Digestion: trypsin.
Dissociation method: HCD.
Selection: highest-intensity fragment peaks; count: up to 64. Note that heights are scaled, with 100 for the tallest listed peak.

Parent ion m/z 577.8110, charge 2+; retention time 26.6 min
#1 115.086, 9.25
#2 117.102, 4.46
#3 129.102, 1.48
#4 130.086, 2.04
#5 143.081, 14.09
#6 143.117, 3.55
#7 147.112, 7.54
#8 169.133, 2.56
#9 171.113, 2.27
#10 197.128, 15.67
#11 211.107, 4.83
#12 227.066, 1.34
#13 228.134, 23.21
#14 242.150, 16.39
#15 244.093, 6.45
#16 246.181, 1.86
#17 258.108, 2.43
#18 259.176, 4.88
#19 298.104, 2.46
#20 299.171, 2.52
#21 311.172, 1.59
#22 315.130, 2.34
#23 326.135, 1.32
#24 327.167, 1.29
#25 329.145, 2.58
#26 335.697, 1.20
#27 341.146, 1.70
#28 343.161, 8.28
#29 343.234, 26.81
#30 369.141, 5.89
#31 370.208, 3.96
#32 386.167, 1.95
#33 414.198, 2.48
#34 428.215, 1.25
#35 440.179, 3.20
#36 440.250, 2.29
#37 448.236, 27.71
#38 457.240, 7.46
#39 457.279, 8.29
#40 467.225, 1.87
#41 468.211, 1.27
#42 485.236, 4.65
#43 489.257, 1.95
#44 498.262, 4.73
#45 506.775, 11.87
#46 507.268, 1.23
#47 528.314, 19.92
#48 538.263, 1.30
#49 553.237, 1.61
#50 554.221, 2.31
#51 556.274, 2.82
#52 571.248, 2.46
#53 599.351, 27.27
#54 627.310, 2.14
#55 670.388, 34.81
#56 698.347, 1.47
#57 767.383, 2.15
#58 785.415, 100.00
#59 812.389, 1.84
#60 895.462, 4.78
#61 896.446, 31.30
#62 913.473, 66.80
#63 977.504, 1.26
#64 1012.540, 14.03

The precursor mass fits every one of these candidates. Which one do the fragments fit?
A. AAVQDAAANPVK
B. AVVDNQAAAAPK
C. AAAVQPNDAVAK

A: AAVQDAAANPVK.

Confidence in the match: very strong, 99%
Annotation:
  785.42 y8
  913.47 y9
  670.39 y7
  896.45 y9-17
  448.24 y9-18(2+)
  599.35 y6
  343.23 y3
  228.13 VQ internal
  528.31 y5
  242.15 b3
  197.13 PV internal
  143.08 b2
  1012.54 y10
  506.78 y10(2+)
  115.09 a2
  457.28 y4
  343.16 VQD internal
  147.11 y1
  457.24 y9(2+)
  244.09 QD internal
  895.46 y9-18
  498.26 y10-17(2+)
  485.24 b5
  370.21 b4
  143.12 AV-28 internal
  556.27 b6
  329.15 DAAA internal
  169.13 PV-28 internal
  299.17 AVQ internal
  414.20 AVQD internal
  258.11 DAA internal
  315.13 QDA internal
  440.25 y4-17
  171.11 AV internal
  627.31 b7
  130.09 y1-17
  386.17 QDAA internal
  467.23 b5-18
  246.18 y2
  812.39 b9
  311.17 NPV internal
  129.10 y1-18
  698.35 b8
  538.26 b6-18
  468.21 b5-17
  335.70 y7(2+)